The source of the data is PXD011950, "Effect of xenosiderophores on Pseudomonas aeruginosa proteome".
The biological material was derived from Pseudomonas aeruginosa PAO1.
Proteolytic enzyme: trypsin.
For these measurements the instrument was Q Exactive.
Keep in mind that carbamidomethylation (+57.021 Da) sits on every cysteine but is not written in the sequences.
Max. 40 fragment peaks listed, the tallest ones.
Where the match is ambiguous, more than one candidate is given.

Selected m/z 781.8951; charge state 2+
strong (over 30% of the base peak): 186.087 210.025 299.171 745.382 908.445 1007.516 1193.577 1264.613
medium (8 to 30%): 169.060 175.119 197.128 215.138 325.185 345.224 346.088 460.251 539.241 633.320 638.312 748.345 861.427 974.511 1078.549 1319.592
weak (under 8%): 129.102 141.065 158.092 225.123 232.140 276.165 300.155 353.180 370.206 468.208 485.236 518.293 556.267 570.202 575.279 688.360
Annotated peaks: y_1+ +R = 175.119 | y_2+ +G = 232.140 | y_3+ +I = 345.224 | y_4+ +D = 460.251 | y_5+ +D = 575.279 | y_6+ +L = 688.360 | y_7+ +G = 745.382 | y_8+ +Y = 908.445 | y_9+ +V = 1007.516 | y_10+ +A = 1078.549 | y_11+ +D = 1193.577 | y_12+ +A = 1264.613 | b_2+ +AN = 186.087 | b_3+ +L = 299.171 | b_4+ +A = 370.206 | b_5+ +D = 485.236 | b_6+ +A = 556.267 | b_2-NH3+ = 169.060 | b_4-NH3+ = 353.180 | b_5-NH3+ = 468.208 | b_6-NH3+ = 539.241 | b_7-NH3+ = 638.312 | a_2+ = 158.092 | int LAD = 300.155
Peptide matches:
1. ANLADAVYGLDDIGR (confidence 99%)
Modifications: none | Monoisotopic mass: 1561.7736 Da | Mass error: +1.3 ppm | Intensity explained: 72% | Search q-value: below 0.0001 | Measured neutral mass: 1561.776 Da | Order not shown by the fragments: A1-N2